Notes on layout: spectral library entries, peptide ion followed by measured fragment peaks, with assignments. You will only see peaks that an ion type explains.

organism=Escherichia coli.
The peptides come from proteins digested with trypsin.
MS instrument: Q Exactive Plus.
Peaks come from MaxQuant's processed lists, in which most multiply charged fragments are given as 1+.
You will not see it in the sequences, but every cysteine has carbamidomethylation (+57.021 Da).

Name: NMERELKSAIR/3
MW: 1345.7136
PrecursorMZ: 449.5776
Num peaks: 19
104.053 3 imm. M
158.092 2 y1-NH3
175.119 25 y1
218.096 5 a2
287.687 5 y5 2+
344.230 10 y6 2+
359.243 5 y3
411.564 3 y10 3+
446.272 74 y4
486.803 6 y8 2+
542.322 4 y9-H2O 2+
542.814 5 y9-NH3 2+
574.364 10 y5
616.845 28 y10 2+
632.283 3 a5
660.274 14 b5
773.362 6 b6
1101.639 55 y9
1346.721 100 precursor
Reliability: high